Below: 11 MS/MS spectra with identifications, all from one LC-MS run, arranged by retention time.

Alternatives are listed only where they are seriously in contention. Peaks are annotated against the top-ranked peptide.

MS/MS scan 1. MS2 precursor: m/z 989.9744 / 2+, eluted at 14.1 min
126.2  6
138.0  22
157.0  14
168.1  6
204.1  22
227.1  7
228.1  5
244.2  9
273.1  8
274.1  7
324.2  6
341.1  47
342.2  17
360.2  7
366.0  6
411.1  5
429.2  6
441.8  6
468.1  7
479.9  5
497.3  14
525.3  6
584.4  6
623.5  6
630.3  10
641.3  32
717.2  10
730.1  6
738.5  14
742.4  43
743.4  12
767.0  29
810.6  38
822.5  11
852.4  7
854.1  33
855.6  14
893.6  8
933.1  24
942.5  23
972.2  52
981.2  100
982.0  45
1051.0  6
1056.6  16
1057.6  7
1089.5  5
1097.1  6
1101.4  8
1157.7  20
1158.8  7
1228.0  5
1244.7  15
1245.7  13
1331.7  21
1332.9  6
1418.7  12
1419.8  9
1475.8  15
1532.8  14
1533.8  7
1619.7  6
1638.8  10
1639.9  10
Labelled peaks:
p-H2O(2+) 981.2
y3 341.1
y7 742.4
y17(2+) 810.6
y18(2+) 854.1
y6 641.3
y16(2+) 767.0
y20(2+) 933.1
y9 942.5
y13 1331.7
y11 1157.7
y10 1056.6
y12 1244.7
y15 1475.8
y15(2+) 738.5
y4 497.3
y8 855.6
y16 1532.8
y12 13C 1245.7
y14 1418.7
y7 13C 743.4
b11 822.5
b19 13C 1639.9
b19 1638.8
b10-H2O 717.2
b9-H2O 630.3
y2 244.2
y14 13C 1419.8
b4 273.1
y16 13C 1533.8
b5 360.2
y2-NH3 227.1
y11 13C 1158.8
y10 13C 1057.6
y17 1619.7
b6-H2O 429.2
y3-NH3 324.2
y13 13C 1332.9
y5 584.4
Putative IDs: {"GGGTSSGGSSSTNSLTGSRPPK": "high, 99%"}
Mods: none
Monoisotopic mass: 1977.9352 Da
Observed mass: 1977.934 Da

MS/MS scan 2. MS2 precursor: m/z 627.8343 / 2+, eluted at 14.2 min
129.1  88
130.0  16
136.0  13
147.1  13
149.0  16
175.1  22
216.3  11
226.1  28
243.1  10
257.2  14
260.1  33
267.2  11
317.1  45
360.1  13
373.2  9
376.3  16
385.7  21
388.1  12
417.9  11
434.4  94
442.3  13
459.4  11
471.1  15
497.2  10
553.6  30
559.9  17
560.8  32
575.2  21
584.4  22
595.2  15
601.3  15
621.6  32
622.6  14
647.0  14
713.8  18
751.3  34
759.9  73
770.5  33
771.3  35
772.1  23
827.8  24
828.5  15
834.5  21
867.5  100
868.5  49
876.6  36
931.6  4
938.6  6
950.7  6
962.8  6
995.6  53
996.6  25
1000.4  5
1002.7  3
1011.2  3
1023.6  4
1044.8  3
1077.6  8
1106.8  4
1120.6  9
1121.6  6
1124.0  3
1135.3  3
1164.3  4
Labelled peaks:
y8 867.5
y8(2+) 434.4
y10 995.6
y8 13C 868.5
b3 317.1
b2 260.1
y7 770.5
y10 13C 996.6
y1 175.1
y5-H2O 584.4
y7(2+) 385.7
a4 360.1
b4 388.1
b2-NH3 243.1
y9 938.6
Putative IDs: {"MQGAPPAVKAER": "high, 99%"}
Mods: none
Monoisotopic mass: 1253.6550 Da
Observed mass: 1253.654 Da

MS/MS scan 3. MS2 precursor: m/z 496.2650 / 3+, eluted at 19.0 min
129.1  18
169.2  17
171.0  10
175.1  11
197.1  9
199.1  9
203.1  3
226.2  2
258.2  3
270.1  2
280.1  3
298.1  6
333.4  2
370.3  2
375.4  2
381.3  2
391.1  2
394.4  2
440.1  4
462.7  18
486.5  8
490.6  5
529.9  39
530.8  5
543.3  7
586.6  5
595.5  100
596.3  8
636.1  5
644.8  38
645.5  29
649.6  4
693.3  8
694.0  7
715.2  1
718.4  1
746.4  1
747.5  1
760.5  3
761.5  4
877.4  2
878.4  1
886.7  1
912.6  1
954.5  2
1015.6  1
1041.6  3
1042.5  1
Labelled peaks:
y11(2+) 595.5
y10(2+) 529.9
y12(2+) 644.8
y13(3+) 462.7
y1 175.1
a2 171.0
b2 199.1
y13(2+) 693.3
y9(2+) 486.5
y5 543.3
b3 298.1
b3-H2O 280.1
y9-NH3 954.5
Putative IDs: {"TPVMSGSQRPLSAR": "high, 99%"}
Mods: none
Monoisotopic mass: 1485.7722 Da
Observed mass: 1485.773 Da

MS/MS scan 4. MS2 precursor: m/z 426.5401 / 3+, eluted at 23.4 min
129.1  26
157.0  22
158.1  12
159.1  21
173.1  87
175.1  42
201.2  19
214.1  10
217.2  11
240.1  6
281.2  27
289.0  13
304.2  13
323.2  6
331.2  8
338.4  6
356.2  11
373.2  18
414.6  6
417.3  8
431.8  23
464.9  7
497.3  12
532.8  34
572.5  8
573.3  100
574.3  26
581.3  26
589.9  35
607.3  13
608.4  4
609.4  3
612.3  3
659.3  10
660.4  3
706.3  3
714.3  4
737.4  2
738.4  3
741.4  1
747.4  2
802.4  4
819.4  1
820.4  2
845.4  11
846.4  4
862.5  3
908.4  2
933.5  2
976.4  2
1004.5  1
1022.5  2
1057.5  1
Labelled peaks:
y1 175.1
y9(2+) 589.9
y8(2+) 532.8
y4(2+) 281.2
y6(2+) 431.8
imm. W 159.1
y7(2+) 497.3
y6-NH3 845.4
b2 214.1
y5-NH3 659.3
y2 331.2
y6-NH3 13C 846.4
y6 862.5
y5-NH3 13C 660.4
y7-NH3 976.4
Putative IDs: {"VNAMWDTERR": "high, 99%"}
Mods: none
Monoisotopic mass: 1276.5983 Da
Observed mass: 1276.598 Da

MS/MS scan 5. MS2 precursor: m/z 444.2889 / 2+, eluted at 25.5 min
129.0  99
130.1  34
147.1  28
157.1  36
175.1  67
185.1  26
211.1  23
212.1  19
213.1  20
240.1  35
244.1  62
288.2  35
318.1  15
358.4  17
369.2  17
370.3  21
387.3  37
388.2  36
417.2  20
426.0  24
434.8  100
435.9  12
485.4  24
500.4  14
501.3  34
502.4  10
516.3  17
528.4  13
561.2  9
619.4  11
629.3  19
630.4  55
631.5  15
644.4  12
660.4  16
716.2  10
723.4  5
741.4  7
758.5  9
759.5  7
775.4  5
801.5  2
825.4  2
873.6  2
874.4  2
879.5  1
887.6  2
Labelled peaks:
p-H2O(2+) 434.8
y1-H2O 129.0
y2 244.1
y1 147.1
b2-NH3 211.1
y6 660.4
b5-NH3 528.4
b6 644.4
y5 561.2
b7 741.4
b7-H2O 723.4
Putative IDs: {"KVVFAVPK": "high, 98%"}
Mods: none
Monoisotopic mass: 886.5640 Da
Observed mass: 886.563 Da

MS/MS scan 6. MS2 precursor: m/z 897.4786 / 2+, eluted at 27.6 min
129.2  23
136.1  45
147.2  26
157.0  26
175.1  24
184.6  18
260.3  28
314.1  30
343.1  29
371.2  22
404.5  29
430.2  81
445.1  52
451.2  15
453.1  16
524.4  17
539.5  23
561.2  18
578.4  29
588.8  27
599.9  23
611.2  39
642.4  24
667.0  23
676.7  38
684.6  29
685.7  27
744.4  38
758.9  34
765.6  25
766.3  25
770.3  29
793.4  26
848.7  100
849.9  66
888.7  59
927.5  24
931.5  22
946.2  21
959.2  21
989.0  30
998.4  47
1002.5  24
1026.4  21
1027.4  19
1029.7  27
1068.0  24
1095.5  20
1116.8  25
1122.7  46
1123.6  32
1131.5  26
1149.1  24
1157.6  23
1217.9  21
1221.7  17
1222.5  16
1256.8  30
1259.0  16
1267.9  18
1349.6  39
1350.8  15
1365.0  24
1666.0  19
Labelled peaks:
b4 430.2
p-H2O(2+) 888.7
y4 445.1
b11 1122.7
b13 1349.6
b11 13C 1123.6
b3 343.1
y2 260.3
y1 147.2
y1-H2O 129.2
y3-NH3 371.2
y12 1267.9
b12 1221.7
b13 13C 1350.8
Putative IDs: {"ARDSPPPSSNIVQGQIK": "high, 99%"}
Mods: none
Monoisotopic mass: 1792.9432 Da
Observed mass: 1792.943 Da

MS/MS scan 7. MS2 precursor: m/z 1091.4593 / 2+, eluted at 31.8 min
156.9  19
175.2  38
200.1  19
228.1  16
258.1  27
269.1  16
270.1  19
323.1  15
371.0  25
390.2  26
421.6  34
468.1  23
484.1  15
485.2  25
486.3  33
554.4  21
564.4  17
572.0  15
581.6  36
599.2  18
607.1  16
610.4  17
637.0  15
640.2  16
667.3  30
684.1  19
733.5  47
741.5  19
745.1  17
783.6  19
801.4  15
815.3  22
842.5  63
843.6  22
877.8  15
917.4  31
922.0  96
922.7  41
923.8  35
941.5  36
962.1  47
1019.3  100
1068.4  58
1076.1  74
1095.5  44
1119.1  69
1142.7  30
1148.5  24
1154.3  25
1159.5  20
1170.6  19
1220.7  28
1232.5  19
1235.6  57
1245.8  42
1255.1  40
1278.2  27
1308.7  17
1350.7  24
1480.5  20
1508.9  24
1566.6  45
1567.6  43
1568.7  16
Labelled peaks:
y10 1019.3
y12 1235.6
y6 733.5
y9 962.1
y15 1566.6
y15 13C 1567.6
y1 175.2
b5-NH3 486.3
b12 1220.7
b3-H2O 258.1
y3 390.2
b5-H2O 485.2
b4-H2O 371.0
y11 1148.5
y13 1350.7
b8-NH3 815.3
b6-NH3 599.2
Putative IDs: {"TSSLNLSEDSEGGGDNNDSQR": "fairly high, 90%"}
Mods: none
Monoisotopic mass: 2180.9054 Da
Observed mass: 2180.904 Da

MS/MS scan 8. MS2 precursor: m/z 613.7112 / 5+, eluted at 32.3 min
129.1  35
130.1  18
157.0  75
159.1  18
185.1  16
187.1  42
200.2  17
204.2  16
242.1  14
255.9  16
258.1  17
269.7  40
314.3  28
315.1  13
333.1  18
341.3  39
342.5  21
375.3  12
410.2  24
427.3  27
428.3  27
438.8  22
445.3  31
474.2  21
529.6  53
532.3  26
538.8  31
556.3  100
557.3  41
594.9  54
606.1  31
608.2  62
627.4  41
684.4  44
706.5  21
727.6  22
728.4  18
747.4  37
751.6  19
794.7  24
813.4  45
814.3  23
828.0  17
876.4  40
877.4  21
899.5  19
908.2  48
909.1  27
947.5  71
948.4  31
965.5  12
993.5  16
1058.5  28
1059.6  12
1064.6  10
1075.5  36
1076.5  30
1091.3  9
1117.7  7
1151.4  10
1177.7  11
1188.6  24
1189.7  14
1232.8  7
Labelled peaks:
b5 556.3
y9 947.5
y11(2+) 594.9
y17(2+) 908.2
b8 or y24(3+) 813.4
b7 684.4
y2-NH3 187.1
b5 13C 557.3
b6 627.4
y8 876.4
b3 341.3
y7 747.4
y10 1075.5
a1 or y1-H2O 129.1
y9 13C 948.4
y10 13C 1076.5
y10-NH3 1058.5
b6(2+) 314.3
b4 428.3
y5 532.3
b4-H2O 410.2
y11 1188.6
y8(2+) 438.8
y8 13C 877.4
y9(2+) 474.2
y22(3+) 751.6
y3 333.1
a2 200.2
y2 204.2
y11 13C 1189.7
y21(2+) 1091.3
b13-H2O 1232.8
y22-H2O(2+) 1117.7
Putative IDs: {"RALSQAGEATAGHPEEATVIQAESQAKEGK": "high, 99%"}
Mods: none
Monoisotopic mass: 3063.5221 Da
Observed mass: 3063.520 Da

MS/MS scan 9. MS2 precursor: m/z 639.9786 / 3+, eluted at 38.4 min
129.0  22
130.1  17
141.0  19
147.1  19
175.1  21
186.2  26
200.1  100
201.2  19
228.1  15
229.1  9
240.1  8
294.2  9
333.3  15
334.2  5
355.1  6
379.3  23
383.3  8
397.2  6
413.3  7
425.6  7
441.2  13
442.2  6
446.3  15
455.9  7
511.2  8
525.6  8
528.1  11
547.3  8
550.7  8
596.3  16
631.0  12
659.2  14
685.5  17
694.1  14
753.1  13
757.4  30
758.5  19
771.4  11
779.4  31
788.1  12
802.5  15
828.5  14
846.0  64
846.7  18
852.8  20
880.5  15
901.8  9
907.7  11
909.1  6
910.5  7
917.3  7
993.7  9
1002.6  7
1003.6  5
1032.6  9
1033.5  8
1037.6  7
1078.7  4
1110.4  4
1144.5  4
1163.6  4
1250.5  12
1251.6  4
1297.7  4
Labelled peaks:
a2 200.1
y16(2+) 846.0
y7 757.4
y7(2+) 379.3
y1-H2O 129.0
y7 13C 758.5
y1 147.1
y13-H2O(2+) 685.5
b2 228.1
y15(2+) 802.5
y4 446.3
y3 333.3
y12 1250.5
y10 1032.6
y5 547.3
y10 13C 1033.5
b11-NH3 1144.5
y12 13C 1251.6
y11 1163.6
Putative IDs: {"NISSEHSMSSTPLTIGEK": "high, 99%"}
Mods: none
Monoisotopic mass: 1916.9150 Da
Observed mass: 1916.914 Da

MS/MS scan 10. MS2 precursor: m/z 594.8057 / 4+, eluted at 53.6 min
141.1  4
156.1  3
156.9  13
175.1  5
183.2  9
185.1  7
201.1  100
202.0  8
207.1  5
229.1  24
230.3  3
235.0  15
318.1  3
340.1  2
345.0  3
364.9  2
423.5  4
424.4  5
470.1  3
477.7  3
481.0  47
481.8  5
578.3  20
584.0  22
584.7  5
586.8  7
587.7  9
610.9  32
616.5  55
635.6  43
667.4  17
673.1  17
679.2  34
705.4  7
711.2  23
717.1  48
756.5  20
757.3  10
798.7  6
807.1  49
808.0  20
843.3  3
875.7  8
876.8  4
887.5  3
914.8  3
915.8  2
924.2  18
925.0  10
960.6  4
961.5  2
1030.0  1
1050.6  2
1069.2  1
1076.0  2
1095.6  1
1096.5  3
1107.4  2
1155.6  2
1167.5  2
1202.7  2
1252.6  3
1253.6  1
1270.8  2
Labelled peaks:
a2 201.1
y17(3+) 616.5
y15(2+) 807.1
y20(3+) 717.1
y8(2+) 481.0
y11(2+) 635.6
y19(3+) 679.2
b2 229.1
y16(3+) 584.0
y14(2+) 756.5
y17(2+) 924.2
y19-H2O(3+) 673.1
y16(2+) 875.7
y10(2+) 586.8
y1 175.1
y8 960.6
y11-NH3 1252.6
y10-NH3 1155.6
y11-NH3 13C 1253.6
Putative IDs: {"DLLSTPHTNGAPPDSGFLRPQR": "high, 99%"}
Mods: none
Monoisotopic mass: 2375.1982 Da
Observed mass: 2375.194 Da

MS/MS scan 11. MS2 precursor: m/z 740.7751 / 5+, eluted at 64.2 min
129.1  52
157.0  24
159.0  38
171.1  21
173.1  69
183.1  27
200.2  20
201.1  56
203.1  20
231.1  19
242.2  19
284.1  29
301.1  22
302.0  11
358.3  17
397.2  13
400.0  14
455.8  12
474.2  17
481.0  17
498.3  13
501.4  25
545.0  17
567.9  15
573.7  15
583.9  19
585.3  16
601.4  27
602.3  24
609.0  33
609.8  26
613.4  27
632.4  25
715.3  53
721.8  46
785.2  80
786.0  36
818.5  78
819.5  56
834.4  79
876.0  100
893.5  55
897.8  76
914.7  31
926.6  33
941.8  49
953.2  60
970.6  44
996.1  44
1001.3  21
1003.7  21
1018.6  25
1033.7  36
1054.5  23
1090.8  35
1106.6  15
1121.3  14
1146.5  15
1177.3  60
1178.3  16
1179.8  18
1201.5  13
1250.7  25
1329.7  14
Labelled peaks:
y22(3+) 785.2
y23(3+) 834.4
a2 173.1
y22(2+) 1177.3
y26(3+) 953.2
b2 201.1
y6 or b7 715.3
y18(2+) 941.8
y13(2+) 721.8
y27(3+) or b28(3+) 996.1
y28(3+) or b29(3+) 1033.7
y30(3+) 1090.8
y17(3+) 609.0
y25(3+) 914.7
b3-H2O 284.1
b2-H2O 183.1
y23(2+) 1250.7
y9(2+) 501.4
y1-H2O 157.0
b10-H2O 1054.5
y9 1001.3
y4 474.2
y10(2+) 545.0
y6(2+) or b7(2+) 358.3
y5-NH3 or b6-NH3 585.3
y12 1329.7
y11 1201.5
Putative IDs: {"LSTEGNLEDLKFPENMGHGSTIQLSANTLKQNGR": "high, 99%"}
Mods: none
Monoisotopic mass: 3698.8322 Da
Observed mass: 3698.839 Da

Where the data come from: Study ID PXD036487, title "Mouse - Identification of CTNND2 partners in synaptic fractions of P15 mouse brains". The biological source of the sample is Mus musculus. Conditions of this sample: strain: Swiss; material: brain synaptic membrane fraction; time: postnatal day 15. The digestion used trypsin. Instrument and fragmentation method: Orbitrap Fusion, HCD. Low-resolution MS/MS; allow 0.5 m/z on fragment masses.